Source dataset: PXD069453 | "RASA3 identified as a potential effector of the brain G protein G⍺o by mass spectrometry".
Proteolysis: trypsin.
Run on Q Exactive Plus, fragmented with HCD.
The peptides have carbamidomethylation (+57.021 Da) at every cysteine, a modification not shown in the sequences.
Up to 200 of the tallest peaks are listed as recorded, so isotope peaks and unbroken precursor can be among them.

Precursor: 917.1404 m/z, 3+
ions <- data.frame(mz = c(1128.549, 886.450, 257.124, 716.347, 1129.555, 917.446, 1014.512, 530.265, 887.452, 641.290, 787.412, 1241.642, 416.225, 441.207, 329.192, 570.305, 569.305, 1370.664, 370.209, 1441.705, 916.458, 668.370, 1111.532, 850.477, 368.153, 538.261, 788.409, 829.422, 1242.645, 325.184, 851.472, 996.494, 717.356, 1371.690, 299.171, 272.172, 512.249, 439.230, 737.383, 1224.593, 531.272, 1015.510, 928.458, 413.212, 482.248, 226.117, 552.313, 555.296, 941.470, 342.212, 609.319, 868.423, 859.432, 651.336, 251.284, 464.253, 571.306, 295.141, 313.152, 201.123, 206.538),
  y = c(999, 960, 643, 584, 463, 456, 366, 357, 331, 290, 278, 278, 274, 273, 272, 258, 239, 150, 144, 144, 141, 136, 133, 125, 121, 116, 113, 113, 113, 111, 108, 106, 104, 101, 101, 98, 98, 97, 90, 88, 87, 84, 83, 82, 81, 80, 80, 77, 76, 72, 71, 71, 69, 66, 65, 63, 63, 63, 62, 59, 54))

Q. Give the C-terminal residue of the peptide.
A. R, that is, arginine.

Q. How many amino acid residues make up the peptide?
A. Residues: 27.

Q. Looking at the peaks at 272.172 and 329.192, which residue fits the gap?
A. Measured gap 57.020 versus residue mass 57.021: a match to glycine (G).

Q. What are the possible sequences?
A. ANAIGQISLPAGSQAEINQGLWNSGPR, probability 0.99

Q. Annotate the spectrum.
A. 272.172 y2 +PR, 329.192 y3 +G, 416.225 y4 +S, 530.265 y5 +N, 716.347 y6 +W, 829.422 y7 +L, 886.450 y8 +G, 1014.512 y9 +Q, 1128.549 y10 +N, 1241.642 y11 +I, 1370.664 y12 +E, 1441.705 y13 +A, 941.470 y18(2+), 257.124 b3 +ANA, 370.209 b4 +I, 555.296 b6 +GQ, 668.370 b7 +I, 512.249 y5-H2O, 868.423 y8-H2O, 996.494 y9-H2O, 1111.532 y10-NH3, 1224.593 y11-NH3, 538.261 b6-NH3, 651.336 b7-NH3, 737.383 b8-H2O, 850.477 b9-H2O, 342.212 a4, 201.123 int IS, 226.117 int PAG, 299.171 int NAI, 313.152 int PAGS, 413.212 int INQG, 441.207 int PAGSQ, 531.272 y5 13C, 717.356 y6 13C, 887.452 y8 13C, 1015.510 y9 13C, 1129.555 y10 13C, 1242.645 y11 13C

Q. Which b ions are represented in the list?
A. b3, b4, b6 and b7.